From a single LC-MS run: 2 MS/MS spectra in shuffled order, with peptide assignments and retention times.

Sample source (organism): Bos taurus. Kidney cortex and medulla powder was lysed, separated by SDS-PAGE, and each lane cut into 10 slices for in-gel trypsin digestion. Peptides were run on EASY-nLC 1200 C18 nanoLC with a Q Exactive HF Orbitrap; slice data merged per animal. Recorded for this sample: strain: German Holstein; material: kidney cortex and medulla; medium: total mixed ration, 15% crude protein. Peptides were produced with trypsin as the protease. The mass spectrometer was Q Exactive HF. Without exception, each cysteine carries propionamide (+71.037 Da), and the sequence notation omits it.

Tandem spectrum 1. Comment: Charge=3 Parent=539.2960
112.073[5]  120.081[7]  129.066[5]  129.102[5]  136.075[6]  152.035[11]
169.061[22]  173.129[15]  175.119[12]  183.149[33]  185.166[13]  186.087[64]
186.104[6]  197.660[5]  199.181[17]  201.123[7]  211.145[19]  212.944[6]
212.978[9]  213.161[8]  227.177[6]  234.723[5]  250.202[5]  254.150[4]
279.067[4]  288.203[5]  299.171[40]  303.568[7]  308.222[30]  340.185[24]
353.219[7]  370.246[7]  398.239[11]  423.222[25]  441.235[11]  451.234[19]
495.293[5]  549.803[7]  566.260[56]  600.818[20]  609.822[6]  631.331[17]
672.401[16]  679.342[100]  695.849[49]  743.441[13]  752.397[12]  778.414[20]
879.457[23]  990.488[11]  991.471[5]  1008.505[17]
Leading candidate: GQLVPLETVLDM[Dioxidation]LR
Reliability: 0.90
Explained peaks: 175.119 is y1, 288.203 is y2, 451.234 is y3, 566.260 is y4, 679.342 is y5, 778.414 is y6, 879.457 is y7, 1008.505 is y8, 609.822 is y10^2, 186.087 is b2, 299.171 is b3, 398.239 is b4, 495.293 is b5, 990.488 is y8-H2O, 991.471 is y8-NH3, 600.818 is y10-H2O^2, 169.061 is b2-NH3, 370.246 is a4, 173.129 is internal-TV-CO, 183.149 is internal-PL-CO, 185.166 is internal-LV-CO, 201.123 is internal-TV, 211.145 is internal-PL, 213.161 is internal-LV, 340.185 is internal-PLE, 441.235 is internal-PLET
Recorded at 85.7 min

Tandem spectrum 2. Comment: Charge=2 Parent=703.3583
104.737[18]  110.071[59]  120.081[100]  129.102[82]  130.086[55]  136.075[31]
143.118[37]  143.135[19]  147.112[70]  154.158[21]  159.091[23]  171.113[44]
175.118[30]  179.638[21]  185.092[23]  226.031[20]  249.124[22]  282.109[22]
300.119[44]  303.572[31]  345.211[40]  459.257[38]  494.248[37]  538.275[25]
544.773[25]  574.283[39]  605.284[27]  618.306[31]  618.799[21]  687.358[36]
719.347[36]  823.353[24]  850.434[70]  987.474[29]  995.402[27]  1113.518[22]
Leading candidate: GLFTHYIDNPTK
Reliability: 0.99
Explained peaks: 147.112 is y1, 345.211 is y3, 459.257 is y4, 574.283 is y5, 687.358 is y6, 850.434 is y7, 987.474 is y8, 494.248 is y8^2, 544.773 is y9^2, 618.306 is y10^2, 171.113 is b2, 719.347 is b6, 129.102 is y1-H2O, 130.086 is y1-NH3, 538.275 is b5-H2O, 143.118 is a2, 249.124 is internal-FT, 110.071 is immonium H, 120.081 is immonium F, 136.075 is immonium Y
Recorded at 53.7 min